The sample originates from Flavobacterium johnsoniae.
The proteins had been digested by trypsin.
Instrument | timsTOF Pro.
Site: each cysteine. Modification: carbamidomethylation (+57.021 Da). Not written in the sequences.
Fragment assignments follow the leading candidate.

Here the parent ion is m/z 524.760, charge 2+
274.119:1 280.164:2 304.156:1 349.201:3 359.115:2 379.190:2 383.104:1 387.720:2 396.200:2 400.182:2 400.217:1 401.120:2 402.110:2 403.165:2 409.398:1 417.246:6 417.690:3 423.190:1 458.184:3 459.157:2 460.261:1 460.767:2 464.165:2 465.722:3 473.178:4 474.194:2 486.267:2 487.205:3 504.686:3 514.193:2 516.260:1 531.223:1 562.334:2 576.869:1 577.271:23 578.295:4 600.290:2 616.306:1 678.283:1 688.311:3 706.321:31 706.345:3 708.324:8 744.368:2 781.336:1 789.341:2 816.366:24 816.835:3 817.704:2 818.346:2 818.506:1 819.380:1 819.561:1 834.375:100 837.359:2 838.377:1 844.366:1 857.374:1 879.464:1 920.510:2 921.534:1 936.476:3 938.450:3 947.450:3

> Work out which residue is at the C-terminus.
Arginine [R].

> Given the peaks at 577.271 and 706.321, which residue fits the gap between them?
The gap amounts to 129.050; the matching residue is glutamate (E) at residue mass 129.043.

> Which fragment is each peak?
834.375 → y6
706.321 → y5
816.366 → y6-H2O
577.271 → y4
417.246 → y3
947.450 → y7
417.690 → y6^2
688.311 → y5-H2O
465.722 → y7-NH3^2
403.165 → int. ECI
857.374 → b7-NH3
531.223 → int. IQEC
274.119 → int. CI
304.156 → y2
400.217 → y3-NH3

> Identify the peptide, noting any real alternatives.
TIQECIER [almost certain, 99%]